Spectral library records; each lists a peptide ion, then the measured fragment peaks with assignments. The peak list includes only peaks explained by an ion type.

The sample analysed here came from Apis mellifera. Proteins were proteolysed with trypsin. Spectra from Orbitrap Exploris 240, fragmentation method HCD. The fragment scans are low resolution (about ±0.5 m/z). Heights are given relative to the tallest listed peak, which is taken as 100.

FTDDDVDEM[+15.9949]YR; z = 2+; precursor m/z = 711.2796
136.20 43 Imm-Y
157.19 16 y1-H2O+
175.17 43 y1+
221.14 100 a2+
231.10 51 b2-H2O+
249.24 34 b2+
338.24 16 y2+
346.17 35 b3-H2O+
485.28 23 y3+
729.36 27 y5+
Certainty: secure, 99%

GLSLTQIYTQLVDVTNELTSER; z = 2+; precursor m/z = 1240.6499
175.14 42 y1+
230.17 52 a3+
240.20 59 b3-H2O+
258.14 48 b3+
343.26 56 a4+
353.35 24 b4-H2O+
455.29 24 b5-NH3+
492.26 49 y4+
582.32 25 b6-H2O+
583.28 26 b6-NH3+
600.26 25 b6+
848.60 24 y7+ or a8+
949.57 45 y8+
1048.61 75 y9+
1049.60 63 y9+ isotope
1163.70 57 y10+
1262.72 72 y11+
1375.84 40 y12+
1605.02 35 y14+
1767.92 85 y15+
1769.01 100 y15+ isotope
Certainty: secure, 99%

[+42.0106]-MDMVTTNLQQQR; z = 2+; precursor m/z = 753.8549
146.17 11 a1+
174.18 30 b1+
175.21 35 y1+
289.12 86 b2+
303.23 13 y2+
392.14 15 a3+
414.26 9 y3-NH3+
420.17 42 b3+
431.29 25 y3+
519.27 12 b4+
542.32 9 y4-NH3+
559.34 23 y4+
672.45 19 y5+
786.56 24 y6+
787.43 9 y6+ isotope
887.56 34 y7+
888.58 10 y7+ isotope
971.54 13 y8-NH3+
988.61 100 y8+
989.60 42 y8+ isotope
1087.63 26 y9+
1088.66 13 y9+ isotope
Certainty: secure, 99%

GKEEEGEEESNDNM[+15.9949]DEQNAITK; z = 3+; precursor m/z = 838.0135
147.13 36 y1+
186.19 33 b2+
230.22 18 y2-H2O+
248.19 100 y2+
297.23 18 b3-H2O+
315.17 16 b3+
361.32 37 y3+
362.27 8 y3+ isotope
426.26 12 b4-H2O+
427.20 17 b4-NH3+
432.31 20 y4+
444.31 18 b4+
546.40 33 y5+
547.40 9 y5+ isotope
555.28 8 b5-H2O+
556.28 13 b5-NH3+
573.32 17 b5+
613.29 7 b6-NH3+
657.43 17 y6-NH3+
674.45 28 y6+
675.36 14 y6+ isotope
741.33 9 b7-H2O+
759.43 17 b7+
760.39 7 b7+ isotope
785.47 20 y7-H2O+
803.49 28 y7+
804.53 12 y7+ isotope
870.44 8 b8-H2O+
888.45 20 b8+
889.36 7 b8+ isotope
901.57 8 y8-NH3+
918.55 45 y8+
919.56 24 y8+ isotope
1017.59 20 b9+
1018.47 10 b9+ isotope
1065.53 11 y9+
1066.47 9 y9+ isotope
1086.44 8 b10-H2O+
1104.57 8 b10+
1333.52 8 b12+
Certainty: secure, 99%